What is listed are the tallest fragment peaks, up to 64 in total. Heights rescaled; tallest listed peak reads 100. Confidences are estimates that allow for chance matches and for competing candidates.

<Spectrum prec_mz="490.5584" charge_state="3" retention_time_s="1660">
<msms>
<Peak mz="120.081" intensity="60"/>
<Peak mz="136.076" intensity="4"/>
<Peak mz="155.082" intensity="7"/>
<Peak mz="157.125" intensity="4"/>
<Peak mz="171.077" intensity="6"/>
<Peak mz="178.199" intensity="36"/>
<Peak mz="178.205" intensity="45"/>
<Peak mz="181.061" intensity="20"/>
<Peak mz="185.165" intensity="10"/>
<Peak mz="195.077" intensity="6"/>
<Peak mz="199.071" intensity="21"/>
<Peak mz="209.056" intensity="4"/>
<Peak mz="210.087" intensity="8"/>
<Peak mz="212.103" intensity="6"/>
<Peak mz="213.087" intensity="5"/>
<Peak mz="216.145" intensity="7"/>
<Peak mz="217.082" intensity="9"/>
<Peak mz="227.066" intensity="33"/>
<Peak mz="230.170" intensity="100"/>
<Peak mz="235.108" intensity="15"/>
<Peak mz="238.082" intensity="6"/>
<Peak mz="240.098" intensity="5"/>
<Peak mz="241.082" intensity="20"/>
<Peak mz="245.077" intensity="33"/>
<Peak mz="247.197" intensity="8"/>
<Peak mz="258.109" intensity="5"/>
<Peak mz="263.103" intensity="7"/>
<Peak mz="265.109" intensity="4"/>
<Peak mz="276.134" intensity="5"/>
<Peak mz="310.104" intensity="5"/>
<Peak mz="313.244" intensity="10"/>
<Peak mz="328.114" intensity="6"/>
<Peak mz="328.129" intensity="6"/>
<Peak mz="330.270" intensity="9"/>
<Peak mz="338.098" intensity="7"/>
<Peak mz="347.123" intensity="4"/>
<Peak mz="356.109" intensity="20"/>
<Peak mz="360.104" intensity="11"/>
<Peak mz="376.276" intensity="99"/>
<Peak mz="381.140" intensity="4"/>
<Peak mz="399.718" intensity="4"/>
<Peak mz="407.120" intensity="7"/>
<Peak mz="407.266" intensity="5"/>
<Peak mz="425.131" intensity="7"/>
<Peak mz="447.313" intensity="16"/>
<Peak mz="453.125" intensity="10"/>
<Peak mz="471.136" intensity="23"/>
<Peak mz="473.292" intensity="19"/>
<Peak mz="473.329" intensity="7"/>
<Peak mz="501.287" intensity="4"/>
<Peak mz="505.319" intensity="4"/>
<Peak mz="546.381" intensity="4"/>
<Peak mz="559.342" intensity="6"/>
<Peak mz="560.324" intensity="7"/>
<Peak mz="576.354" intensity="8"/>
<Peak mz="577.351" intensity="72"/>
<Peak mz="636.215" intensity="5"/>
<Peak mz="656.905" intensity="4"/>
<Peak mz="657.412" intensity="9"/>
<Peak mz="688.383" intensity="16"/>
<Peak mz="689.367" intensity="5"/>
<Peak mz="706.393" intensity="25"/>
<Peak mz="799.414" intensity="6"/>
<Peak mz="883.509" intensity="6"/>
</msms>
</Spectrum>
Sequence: EDEDFQESNK[TMT6plex]
Confidence: 0.99
PTMs: a TMT 6/10/11-plex tag on K10
Error: +0.9 ppm
Matched intensity: 60%
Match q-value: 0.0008
Protein match: Ceruloplasmin (Cp, Q61147)
Fragment annotation: 376.276 is y1, 577.351 is y3, 706.393 is y4, 245.077 is b2, 636.215 is b5, 473.292 is y2-17, 559.342 is y3-18, 560.324 is y3-17, 688.383 is y4-18, 689.367 is y4-17, 227.066 is b2-18, 356.109 is b3-18, 471.136 is b4-18, 217.082 is a2, 235.108 is internal-DF-28, 240.098 is internal-QE-18, 258.109 is internal-QE, 263.103 is internal-DF, 276.134 is internal-FQ, 360.104 is internal-DED, 120.081 is immonium F, 230.170 is whole tag

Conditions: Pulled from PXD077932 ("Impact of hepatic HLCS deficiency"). Species sampled: Mus musculus. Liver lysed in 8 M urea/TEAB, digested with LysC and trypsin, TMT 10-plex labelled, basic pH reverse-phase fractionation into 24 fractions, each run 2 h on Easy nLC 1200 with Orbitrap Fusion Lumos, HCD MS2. The sample: run type: fraction series; material: liver; genotype: Hlcs floxed; time: 24 h fasted; tmt mix: eGFP-injected control and iCre-injected Hlcs liver knockout; fraction: 8. Proteolysis was carried out with trypsin. Mass spectrometer Orbitrap Fusion Lumos, fragmentation HCD.